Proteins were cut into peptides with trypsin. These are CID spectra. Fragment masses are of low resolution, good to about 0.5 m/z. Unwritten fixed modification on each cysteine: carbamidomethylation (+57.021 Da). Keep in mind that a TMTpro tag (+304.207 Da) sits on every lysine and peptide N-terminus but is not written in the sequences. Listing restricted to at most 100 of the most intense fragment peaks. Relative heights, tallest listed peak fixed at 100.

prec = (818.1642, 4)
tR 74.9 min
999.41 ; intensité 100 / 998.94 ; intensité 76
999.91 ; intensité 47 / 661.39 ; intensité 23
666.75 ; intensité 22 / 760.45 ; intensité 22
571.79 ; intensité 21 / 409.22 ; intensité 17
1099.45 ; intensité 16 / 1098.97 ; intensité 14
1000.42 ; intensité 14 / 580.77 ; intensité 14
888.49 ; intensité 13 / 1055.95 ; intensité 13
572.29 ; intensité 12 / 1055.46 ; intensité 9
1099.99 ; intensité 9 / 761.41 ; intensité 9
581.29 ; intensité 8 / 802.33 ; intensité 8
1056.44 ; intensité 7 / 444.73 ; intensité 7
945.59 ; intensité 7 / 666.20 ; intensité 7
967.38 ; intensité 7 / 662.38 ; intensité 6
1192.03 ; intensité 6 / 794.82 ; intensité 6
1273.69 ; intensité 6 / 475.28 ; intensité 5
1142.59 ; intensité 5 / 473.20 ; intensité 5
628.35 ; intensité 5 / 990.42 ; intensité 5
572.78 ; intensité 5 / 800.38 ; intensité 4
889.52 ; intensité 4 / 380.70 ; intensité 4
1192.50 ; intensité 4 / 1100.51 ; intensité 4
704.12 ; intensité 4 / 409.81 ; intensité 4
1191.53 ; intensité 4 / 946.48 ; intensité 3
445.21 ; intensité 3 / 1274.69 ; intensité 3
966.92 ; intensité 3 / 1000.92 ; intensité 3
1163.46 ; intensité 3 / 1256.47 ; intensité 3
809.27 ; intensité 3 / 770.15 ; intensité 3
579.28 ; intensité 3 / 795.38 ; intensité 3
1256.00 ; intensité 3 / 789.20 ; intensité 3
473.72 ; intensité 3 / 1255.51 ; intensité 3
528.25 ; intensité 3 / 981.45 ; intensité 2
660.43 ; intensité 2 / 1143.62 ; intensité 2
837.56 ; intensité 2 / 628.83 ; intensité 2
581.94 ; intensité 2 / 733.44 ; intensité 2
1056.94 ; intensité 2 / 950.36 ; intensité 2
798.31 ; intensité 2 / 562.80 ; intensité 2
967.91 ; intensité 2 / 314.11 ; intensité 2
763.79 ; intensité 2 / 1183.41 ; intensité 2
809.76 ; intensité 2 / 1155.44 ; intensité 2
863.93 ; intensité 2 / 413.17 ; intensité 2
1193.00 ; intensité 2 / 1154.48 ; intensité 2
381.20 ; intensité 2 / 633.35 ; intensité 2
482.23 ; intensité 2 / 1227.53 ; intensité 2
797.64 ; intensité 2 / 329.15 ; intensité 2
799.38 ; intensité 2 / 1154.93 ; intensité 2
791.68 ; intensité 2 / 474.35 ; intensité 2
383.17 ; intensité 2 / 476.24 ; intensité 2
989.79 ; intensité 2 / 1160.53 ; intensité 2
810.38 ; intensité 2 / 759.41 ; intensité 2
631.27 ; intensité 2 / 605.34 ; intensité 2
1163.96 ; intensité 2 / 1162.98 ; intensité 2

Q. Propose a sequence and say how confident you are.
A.
* GLWVGAGQSLPSSQAYSHGGLM(ox)ADHLPGR | very high

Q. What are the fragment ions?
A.
579.28 y5
999.41 y19 2+
1055.95 y20 2+
1099.45 y21 2+
1191.53 y23 2+
475.28 b2
661.39 b3
760.45 b4
409.22 b5 2+
888.49 b6
945.59 b7
580.77 b9 2+
1273.69 b10
1142.59 b9-H2O
476.24 b2 iso1
662.38 b3 iso1
761.41 b4 iso1
889.52 b6 iso1
946.48 b7 iso1
1274.69 b10 iso1

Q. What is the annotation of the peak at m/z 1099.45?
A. That's y21 2+ at m/z 1099.45, in other words the last 21 residues (SLPSSQAYSHGGLMADHLPGR), charge 2+.

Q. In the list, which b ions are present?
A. b2, b3, b4, b5, b6, b7, b9 and b10.

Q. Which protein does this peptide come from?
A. Transcription regulator protein BACH2 (BACH2, Q9BYV9), residues 465 to 493.